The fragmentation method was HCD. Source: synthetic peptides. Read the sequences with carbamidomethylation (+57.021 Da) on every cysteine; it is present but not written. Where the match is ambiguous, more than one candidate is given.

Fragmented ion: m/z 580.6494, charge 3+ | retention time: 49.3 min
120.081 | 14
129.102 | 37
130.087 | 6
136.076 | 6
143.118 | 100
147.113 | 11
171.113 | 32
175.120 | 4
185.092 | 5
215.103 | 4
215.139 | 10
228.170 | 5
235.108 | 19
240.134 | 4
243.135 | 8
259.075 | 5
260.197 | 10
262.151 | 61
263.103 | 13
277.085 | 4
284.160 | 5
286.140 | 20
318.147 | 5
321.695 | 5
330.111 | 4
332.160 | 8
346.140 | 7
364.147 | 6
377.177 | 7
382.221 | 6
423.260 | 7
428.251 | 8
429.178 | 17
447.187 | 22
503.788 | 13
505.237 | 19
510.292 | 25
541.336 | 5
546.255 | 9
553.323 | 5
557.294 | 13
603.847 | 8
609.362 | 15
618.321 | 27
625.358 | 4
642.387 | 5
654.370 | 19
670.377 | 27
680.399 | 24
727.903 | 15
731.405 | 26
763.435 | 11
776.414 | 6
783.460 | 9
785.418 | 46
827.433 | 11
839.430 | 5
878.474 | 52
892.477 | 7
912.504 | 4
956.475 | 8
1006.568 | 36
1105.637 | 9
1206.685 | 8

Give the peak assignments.
immonium F (120.081), a2 (143.118), b2 (171.113), y1 (175.120), internal-VD (215.103), internal-VK (228.170), internal-DF-CO (235.108), y2 (262.151), internal-DF (263.103), b3 (286.140), internal-DFT-H2O (346.140), internal-DFT (364.147), y3 (377.177), y8++ (503.788), y4 (505.237), y9++ (553.323), y10++ (603.847), y5 (618.321), y11++ (654.370), y12++ (727.903), y6 (731.405), y13-H2O++ (776.414), y13++ (785.418), y7 (878.474), y8 (1006.568), y9 (1105.637), y10 (1206.685)

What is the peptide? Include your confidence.
AVDFTTVKFLLQDSR, probability 99%

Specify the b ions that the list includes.
b2 and b3.